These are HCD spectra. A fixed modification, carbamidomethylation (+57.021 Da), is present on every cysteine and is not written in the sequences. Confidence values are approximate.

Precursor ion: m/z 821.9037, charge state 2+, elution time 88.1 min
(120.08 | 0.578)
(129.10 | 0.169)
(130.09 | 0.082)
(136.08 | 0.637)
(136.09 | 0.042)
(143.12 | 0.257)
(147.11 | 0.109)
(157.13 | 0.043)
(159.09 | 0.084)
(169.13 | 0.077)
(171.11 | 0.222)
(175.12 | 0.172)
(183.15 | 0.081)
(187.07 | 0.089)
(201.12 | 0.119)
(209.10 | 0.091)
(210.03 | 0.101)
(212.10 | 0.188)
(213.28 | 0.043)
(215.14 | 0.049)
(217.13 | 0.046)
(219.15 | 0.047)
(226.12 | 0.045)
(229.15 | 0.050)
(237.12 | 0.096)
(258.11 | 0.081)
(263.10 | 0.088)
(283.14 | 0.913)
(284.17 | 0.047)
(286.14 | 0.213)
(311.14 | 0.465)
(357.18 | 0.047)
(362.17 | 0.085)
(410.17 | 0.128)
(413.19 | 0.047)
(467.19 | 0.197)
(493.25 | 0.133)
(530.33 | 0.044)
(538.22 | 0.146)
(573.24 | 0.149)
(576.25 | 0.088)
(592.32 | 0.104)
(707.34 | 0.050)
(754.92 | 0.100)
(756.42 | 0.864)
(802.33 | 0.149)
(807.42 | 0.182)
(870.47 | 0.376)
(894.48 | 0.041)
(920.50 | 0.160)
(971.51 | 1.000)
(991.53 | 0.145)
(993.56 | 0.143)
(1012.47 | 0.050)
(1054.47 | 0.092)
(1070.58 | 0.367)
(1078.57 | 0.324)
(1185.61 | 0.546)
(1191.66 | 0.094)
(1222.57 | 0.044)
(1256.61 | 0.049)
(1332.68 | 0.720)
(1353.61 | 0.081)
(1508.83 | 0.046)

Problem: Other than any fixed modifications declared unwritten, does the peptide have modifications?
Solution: Yes, namely deamidation on N4.

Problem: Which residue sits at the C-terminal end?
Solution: Arginine, i.e. R.

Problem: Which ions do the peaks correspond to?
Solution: 120.08 (F immonium), 136.08 (Y immonium), 175.12 (y1), 201.12 (internal-VT), 212.10 (internal-NP), 263.10 (internal-FN(deam)), 283.14 (a2), 311.14 (b2), 362.17 (internal-FN(deam)V), 410.17 (internal-FFN(deam)), 530.33 (y4), 573.24 (b4), 756.42 (y6), 870.47 (y7), 971.51 (y8), 1070.58 (y9), 1185.61 (y10), 1332.68 (y11)

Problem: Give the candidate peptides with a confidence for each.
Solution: YFFN(deam)VTNPEEILR (confidence 0.90)

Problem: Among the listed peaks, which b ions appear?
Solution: b2 and b4.

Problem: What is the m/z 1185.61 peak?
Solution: m/z 1185.61 represents y10, namely the last 10 residues (NVTNPEEILR), charge 1+.